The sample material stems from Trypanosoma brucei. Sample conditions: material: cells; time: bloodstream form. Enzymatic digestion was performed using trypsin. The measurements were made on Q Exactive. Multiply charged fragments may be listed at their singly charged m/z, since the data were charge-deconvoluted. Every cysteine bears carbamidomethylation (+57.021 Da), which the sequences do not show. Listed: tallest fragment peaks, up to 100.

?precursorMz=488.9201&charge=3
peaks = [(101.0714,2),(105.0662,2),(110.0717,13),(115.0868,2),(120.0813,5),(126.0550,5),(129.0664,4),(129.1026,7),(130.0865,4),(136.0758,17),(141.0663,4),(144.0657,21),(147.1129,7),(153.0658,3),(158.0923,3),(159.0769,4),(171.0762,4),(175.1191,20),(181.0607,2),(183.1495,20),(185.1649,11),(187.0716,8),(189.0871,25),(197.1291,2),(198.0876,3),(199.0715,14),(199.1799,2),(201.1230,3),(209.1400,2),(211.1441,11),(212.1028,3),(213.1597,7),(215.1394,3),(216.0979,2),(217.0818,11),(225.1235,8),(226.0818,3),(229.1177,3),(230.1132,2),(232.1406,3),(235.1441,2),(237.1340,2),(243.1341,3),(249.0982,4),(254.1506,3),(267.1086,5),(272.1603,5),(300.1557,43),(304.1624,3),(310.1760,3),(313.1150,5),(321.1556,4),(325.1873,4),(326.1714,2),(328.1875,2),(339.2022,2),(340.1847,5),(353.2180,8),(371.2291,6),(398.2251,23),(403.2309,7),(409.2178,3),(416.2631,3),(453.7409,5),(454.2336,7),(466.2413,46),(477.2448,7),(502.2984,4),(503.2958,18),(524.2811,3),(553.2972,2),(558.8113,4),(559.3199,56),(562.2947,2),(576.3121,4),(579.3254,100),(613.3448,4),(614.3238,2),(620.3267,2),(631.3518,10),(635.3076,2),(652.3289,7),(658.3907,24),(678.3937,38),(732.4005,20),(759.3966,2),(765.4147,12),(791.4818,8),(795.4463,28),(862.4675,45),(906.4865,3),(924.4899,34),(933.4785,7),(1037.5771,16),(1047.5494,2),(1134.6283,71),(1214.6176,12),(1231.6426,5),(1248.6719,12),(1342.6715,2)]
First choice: DTNPLEHVGVVER
Est. probability: 99%
Not ruled out: none close
Mods: none | Molecular formula: C62H101N19O22 | Monoisotopic mass: 1463.7369 Da | Error: +1.1 ppm | Backbone bonds with an ion: 11 of 12 | Protein: Sodium stibogluconate resistance protein (Tb07.27E10.660, Q57ZF5) | Protein's organism: Trypanosoma brucei | Observed mass: 1463.738 Da | Termini: one end was not made by the enzyme
Ions assigned:
y1	175.1191
y2	304.1624
y3	403.2309
y4	502.2984
y5	559.3199
y6	658.3907
y7	795.4463
y7^2	398.2251
y8	924.4899
y9	1037.5771
y10	1134.6283
y11	1248.6719
b2	217.0818
y1-17	158.0923
y8-18	906.4865
y8-18^2	453.7409
y8-17^2	454.2336
y10-18^2	558.8113
y11-17	1231.6426
b2-18	199.0715
b3-18	313.1150
a2	189.0871
int(VVE-18)	310.1760
int(NPL)	325.1873
int(VVE)	328.1875
int(PLE)	340.1847
int(PLEH)	477.2448
int(PLEHV)	576.3121
imm(H)	110.0717